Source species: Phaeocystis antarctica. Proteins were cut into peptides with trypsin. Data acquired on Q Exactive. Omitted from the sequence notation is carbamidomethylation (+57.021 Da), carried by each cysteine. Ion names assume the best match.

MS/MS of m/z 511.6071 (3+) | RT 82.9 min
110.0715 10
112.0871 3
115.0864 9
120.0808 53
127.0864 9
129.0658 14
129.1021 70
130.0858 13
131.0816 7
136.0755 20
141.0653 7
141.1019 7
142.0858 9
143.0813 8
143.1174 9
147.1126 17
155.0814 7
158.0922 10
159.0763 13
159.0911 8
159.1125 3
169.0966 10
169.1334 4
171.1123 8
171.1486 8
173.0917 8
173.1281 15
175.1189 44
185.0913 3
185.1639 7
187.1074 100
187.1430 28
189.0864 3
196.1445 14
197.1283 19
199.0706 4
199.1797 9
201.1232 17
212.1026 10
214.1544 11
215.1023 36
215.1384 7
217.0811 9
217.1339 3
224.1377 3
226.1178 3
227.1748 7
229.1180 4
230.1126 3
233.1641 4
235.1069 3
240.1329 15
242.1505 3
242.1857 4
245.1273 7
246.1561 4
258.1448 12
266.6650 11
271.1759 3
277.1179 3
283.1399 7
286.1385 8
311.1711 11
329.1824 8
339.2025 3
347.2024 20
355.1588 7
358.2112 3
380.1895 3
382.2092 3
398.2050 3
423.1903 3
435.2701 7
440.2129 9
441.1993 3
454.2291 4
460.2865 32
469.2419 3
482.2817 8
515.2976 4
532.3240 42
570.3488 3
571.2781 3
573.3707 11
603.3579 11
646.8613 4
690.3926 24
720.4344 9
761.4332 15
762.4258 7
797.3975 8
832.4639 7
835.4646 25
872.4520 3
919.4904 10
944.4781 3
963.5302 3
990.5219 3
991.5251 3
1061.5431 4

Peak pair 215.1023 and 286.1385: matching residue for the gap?
Gap of 71.0362 observed, consistent with residue mass 71.0371 for alanine (A).

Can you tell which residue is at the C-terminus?
Arginine, R.

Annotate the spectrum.
175.1189  y1 +R
435.2701  y3 +FL
532.3240  y4 +P
266.6650  y4(2+)
603.3579  y5 +A
690.3926  y6 +S
761.4332  y7 +A
832.4639  y8 +A
919.4904  y9 +S
990.5219  y10 +A
215.1023  b2 +DV
286.1385  b3 +A
158.0922  y1-NH3
271.1759  y2-NH3
515.2976  y4-NH3
355.1588  b4-H2O
454.2291  b5-H2O
187.1074  a2
258.1448  a3
212.1026  internal-AAS-H2O
230.1126  internal-AAS
242.1505  internal-VAA
329.1824  internal-ASVA
358.2112  internal-PFL
112.0871  immonium R-NH3
120.0808  immonium F
991.5251  y10 iso1

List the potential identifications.
DVASVAASAASAPFLR
Posterior probability: 99%
Alternatives: -

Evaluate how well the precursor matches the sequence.
The error is 0.0 ppm relative to the theoretical m/z of 511.6071.

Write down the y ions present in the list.
y1, y3, y4, y5, y6, y7, y8, y9 and y10.

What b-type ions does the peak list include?
b2 and b3.

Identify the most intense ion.
m/z 187.1074: a2, the first 2 residues (DV), charge 1+, minus CO.